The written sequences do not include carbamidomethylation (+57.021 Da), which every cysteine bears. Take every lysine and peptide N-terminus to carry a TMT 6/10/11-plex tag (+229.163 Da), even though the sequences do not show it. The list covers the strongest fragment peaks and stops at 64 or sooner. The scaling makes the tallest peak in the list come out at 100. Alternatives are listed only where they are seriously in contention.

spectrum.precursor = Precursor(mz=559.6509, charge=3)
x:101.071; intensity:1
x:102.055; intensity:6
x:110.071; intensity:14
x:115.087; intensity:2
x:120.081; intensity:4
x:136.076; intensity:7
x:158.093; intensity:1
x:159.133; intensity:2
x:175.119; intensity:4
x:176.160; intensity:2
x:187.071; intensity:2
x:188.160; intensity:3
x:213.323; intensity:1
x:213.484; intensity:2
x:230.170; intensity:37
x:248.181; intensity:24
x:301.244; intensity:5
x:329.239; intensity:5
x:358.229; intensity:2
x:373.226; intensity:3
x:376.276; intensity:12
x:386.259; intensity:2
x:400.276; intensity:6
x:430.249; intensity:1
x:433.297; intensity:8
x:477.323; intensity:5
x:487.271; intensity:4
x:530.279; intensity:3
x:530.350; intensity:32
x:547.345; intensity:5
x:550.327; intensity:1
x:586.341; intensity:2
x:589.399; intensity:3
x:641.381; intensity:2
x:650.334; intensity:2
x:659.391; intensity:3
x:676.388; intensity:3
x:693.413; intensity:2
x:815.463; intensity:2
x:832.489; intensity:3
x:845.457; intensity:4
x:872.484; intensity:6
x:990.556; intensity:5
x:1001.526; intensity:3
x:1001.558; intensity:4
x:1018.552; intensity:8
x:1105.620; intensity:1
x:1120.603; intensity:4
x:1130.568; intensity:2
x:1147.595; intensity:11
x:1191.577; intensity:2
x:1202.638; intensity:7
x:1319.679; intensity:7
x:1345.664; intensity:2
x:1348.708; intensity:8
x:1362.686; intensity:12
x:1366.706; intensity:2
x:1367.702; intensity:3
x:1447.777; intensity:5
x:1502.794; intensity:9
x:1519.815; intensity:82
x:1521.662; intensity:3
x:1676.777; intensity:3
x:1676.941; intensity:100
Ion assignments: 376.28 -> y1 +K | 433.30 -> y2 +G | 530.35 -> y3 +P | 659.39 -> y4 +E | 845.46 -> y6 +GE | 1001.56 -> y7 +R | 1348.71 -> y10 +AFE | 329.24 -> b1 +V | 400.28 -> b2 +A | 547.35 -> b3 +F | 676.39 -> b4 +E | 832.49 -> b5 +R | 1018.55 -> b7 +GE | 1147.60 -> b8 +E | 641.38 -> y4-H2O | 815.46 -> b5-NH3 | 872.48 -> b6-NH3 | 1001.53 -> b7-NH3 | 1130.57 -> b8-NH3 | 301.24 -> a1 | 990.56 -> a7 | 1676.94 -> precursor | 102.06 -> E immonium | 120.08 -> F immonium | 230.17 -> tag ion
Top candidate: VAFERGEEPGK [99%]
Calculated monoisotopic mass: 1675.9299 Da
Precursor mass error: +0.6 ppm
Bond coverage: 9 of 10
Protein match: ATP-dependent RNA helicase A (DHX9, Q08211)
Organism: Homo sapiens
Precursor neutral mass: 1675.931 Da
Order not fixed by the main ion series: G6-E7

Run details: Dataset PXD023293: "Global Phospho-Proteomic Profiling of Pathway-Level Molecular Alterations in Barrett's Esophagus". The biological material was derived from Homo sapiens. Sample conditions: material: esophageal biopsy; multiplexed: Barrett's esophagus, paired adjacent normal and non-Barrett's control biopsies. Enzymatic digestion was performed using trypsin. MS/MS acquired on Q Exactive HF-X. Fragments with a clear isotope pattern were recalculated as singly charged ions.